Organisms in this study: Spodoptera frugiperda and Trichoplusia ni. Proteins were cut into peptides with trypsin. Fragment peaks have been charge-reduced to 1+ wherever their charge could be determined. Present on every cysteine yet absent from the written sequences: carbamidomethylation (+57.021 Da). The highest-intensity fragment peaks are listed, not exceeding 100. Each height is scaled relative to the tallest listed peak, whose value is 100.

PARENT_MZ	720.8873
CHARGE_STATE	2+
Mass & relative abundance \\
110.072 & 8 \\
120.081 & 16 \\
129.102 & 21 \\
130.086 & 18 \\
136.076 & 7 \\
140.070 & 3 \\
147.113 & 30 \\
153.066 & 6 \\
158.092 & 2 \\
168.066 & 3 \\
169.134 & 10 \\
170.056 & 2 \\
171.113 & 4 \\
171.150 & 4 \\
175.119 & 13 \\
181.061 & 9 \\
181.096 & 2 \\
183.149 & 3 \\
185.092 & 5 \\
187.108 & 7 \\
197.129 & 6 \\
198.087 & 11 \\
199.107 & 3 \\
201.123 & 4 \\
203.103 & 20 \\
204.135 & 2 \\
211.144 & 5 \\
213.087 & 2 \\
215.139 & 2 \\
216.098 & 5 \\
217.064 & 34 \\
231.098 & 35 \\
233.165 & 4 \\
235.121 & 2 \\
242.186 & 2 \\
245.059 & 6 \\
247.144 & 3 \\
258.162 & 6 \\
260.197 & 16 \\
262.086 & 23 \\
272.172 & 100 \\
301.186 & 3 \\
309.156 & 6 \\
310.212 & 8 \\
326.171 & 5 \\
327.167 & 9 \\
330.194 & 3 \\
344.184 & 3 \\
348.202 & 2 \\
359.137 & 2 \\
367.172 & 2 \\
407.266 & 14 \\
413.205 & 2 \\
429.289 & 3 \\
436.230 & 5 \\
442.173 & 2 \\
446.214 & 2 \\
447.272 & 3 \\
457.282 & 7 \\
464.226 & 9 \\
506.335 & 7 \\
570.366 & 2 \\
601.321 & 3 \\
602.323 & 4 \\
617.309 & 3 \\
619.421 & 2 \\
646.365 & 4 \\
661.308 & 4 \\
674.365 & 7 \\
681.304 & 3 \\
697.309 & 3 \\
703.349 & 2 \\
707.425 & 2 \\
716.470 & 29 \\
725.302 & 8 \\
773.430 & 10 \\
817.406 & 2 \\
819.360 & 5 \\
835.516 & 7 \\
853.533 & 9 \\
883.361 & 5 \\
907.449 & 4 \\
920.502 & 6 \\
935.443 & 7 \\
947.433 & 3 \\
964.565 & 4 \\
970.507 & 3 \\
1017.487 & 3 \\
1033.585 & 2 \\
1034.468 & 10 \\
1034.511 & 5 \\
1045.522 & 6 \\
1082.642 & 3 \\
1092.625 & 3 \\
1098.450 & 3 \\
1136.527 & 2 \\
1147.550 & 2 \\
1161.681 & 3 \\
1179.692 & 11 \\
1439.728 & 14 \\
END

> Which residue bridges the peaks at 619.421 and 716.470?
Gap: 97.049 | Match: proline (P) | Residue mass: 97.053

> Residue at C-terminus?
Residue: lysine (K).

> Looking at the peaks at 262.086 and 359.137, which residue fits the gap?
A gap of 97.051 fits proline (P), residue mass 97.053.

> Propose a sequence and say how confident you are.
1. M(ox)NPTQHPIVFLK (prob. 99%)

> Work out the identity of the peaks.
y1 147.113
y6 716.470
b2 262.086
y1-H2O 129.102
y1-NH3 130.086
y2 260.197
imm F 120.081
y3 407.266
y10 1179.692
b2-CH4SO 198.087
internal PTQ 327.167
internal PTQH 464.226
y7 853.533
b6 725.302
imm H 110.072
internal PIV 310.212
y4 506.335
b8 935.443
internal PIVF 457.282
internal PTQHPI 674.365
b2-NH3 245.059
internal PTQ-H2O 309.156
b9 1034.511
a8 907.449
y8-NH3 964.565
b6-CH4SO 661.308
y10-H2O 1161.681
y9 1082.642
internal HPIV 447.272
a6 697.309
b9-NH3 1017.487
b9-CH4SO 970.507
internal PIVFL 570.366
y2-H2O 242.186
b4-H2O 442.173
internal TQH 367.172
internal HPI 348.202
b3 359.137
y5 619.421